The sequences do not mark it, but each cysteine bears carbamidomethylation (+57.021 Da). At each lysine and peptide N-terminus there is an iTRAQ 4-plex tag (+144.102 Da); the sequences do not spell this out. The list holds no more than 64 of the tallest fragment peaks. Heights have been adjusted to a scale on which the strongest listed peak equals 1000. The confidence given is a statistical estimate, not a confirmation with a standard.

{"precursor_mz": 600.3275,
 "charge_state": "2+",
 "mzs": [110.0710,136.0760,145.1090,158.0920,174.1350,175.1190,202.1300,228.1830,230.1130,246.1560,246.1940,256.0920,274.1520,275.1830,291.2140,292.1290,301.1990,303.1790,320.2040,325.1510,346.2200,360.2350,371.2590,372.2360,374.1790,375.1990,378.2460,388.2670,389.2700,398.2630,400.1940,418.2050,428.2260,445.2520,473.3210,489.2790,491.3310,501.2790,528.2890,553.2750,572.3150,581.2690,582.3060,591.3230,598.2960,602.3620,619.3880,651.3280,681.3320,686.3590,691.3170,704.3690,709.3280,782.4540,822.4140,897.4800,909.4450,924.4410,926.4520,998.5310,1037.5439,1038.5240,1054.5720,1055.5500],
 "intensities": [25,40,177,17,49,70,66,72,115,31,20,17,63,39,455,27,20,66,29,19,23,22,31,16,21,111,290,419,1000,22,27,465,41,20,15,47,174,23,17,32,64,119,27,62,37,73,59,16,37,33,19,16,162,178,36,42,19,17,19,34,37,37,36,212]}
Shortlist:
1. GTDYQLSK: firm
PTMs: only the fixed ones | Calculated mass: 1198.6437 Da | Matched intensity: 49% | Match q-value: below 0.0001 | Source protein: Tyrosine--tRNA ligase, cytoplasmic (Yars1, Q91WQ3) | Protein positions: 120-127 | Organism: Mus musculus | Precursor neutral mass: 1198.640 Da | Order not shown by the fragments: none
Peak identities:
y(1)	291.2140
y(2)	378.2460
y(3)	491.3310
y(4)	619.3880
y(5)	782.4540
y(6)	897.4800
y(7)	998.5310
b(1)	202.1300
b(2)	303.1790
b(3)	418.2050
b(4)	581.2690
b(5)	709.3280
b(6)	822.4140
b(7)	909.4450
y(2)-H2O	360.2350
y(3)-H2O	473.3210
y(4)-NH3	602.3620
b(3)-H2O	400.1940
b(5)-H2O	691.3170
a(1)	174.1350
a(2)	275.1830
a(4)	553.2750
a(5)	681.3320
parent-H2O 2+	591.3230
int. YQ	292.1290
Imm-Y	136.0760
tag ion	145.1090

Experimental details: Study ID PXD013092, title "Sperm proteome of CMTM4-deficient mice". Organism of origin: Mus musculus. The sample: material: sperm; itraq mix: Cmtm4 knockout and wild type. Protein cleavage by trypsin. MS used: Q Exactive.